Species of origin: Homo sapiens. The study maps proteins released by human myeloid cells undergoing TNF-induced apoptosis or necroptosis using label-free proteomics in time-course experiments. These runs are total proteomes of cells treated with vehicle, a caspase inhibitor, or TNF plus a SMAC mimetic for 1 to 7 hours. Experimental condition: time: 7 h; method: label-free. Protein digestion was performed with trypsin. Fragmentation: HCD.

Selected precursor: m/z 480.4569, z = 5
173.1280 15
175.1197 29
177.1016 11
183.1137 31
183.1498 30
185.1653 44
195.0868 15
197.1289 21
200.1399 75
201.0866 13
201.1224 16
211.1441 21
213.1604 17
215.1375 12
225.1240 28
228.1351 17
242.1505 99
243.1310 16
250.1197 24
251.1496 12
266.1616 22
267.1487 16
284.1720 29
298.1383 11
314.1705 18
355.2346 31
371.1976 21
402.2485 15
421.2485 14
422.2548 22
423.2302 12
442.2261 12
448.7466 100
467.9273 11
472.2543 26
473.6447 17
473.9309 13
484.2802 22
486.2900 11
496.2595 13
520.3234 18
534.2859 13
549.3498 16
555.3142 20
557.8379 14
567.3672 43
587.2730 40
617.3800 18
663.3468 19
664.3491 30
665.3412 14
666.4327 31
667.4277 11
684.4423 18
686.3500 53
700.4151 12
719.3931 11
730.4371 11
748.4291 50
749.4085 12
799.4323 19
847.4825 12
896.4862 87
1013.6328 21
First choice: LQLEAENYEGHTPLHVAVIHK (confident)
Modified residues: none
Elemental formula: C108H168N30O32
Calculated mass: 2397.2441 Da
Error: +1.7 ppm
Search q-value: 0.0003
Protein match: NF-kappa-B inhibitor beta (NFKBIB, Q15653)
Location: 198-218
Taxon: Homo sapiens
Measured neutral mass: 2397.248 Da
Order taken from the database: L1-Q2, E6-N7, E9-H11, P13-L14, A17-I19, H20-K21
Ions assigned:
* 284.1720 = y2
* 567.3672 = y5
* 666.4327 = y6
* 402.2485 = y7++
* 1013.6328 = y9
* 557.8379 = y10++
* 719.3931 = y13++
* 534.2859 = y14+++
* 242.1505 = b2
* 355.2346 = b3
* 484.2802 = b4
* 555.3142 = b5
* 266.1616 = y2-H2O
* 267.1487 = y2-NH3
* 225.1240 = b2-NH3
* 314.1705 = LEA internal
* 617.3800 = PLHVAV internal